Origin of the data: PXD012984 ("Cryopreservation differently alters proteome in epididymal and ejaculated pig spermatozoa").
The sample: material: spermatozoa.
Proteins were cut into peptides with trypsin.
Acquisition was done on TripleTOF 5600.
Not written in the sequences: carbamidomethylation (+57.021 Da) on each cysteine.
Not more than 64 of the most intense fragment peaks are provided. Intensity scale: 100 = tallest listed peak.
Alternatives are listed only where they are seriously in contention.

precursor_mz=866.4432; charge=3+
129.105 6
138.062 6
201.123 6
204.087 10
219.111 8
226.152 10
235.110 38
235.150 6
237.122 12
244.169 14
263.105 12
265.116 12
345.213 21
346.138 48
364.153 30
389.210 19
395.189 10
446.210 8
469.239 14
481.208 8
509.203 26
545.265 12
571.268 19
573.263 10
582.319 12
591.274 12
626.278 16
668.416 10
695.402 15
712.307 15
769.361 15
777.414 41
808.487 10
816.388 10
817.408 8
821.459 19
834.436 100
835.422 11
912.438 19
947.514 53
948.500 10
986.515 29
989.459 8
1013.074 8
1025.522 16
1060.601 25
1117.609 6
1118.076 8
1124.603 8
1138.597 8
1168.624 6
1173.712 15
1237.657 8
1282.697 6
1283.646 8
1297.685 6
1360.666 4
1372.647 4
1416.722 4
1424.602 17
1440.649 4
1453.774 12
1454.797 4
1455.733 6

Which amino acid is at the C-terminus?
The residue is lysine (K).

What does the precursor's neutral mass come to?
The m/z less the proton mass (1.00728), all multiplied by 3, is 2596.308 Da.

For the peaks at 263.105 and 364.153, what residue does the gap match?
Taking the difference yields 101.048, in agreement with threonine (T), residue mass 101.048.

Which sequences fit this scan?
DFTYVSQDPKDQLLLGPTYATPK
How sure: 99%
Could also be: none in contention

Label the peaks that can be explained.
y8 = 834.436, y9 = 947.514, b3-18 = 346.138, y7 = 777.414, a2 = 235.110, b3 = 364.153, y18^2 = 986.515, b4-18 = 509.203, y10 = 1060.601, y3 = 345.213, y7^2 = 389.210, y15^2 = 821.459, b5 = 626.278, b13^2 = 769.361, y2 = 244.169, internal-QDPK = 469.239, b10^2 = 591.274, internal-TY-28 = 237.122, internal-TY = 265.116, b2 = 263.105, y2-18 = 226.152, y8-17 = 817.408, y20^2 = 1117.609

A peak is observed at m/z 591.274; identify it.
m/z 591.274: b10^2, the first 10 residues (DFTYVSQDPK), charge 2+.

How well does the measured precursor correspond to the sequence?
Error +0.6 ppm vs. calculated m/z 866.4426.

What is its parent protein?
Trifunctional enzyme subunit beta, mitochondrial (HADHB, A0A8D1ME30), residues 376 to 398.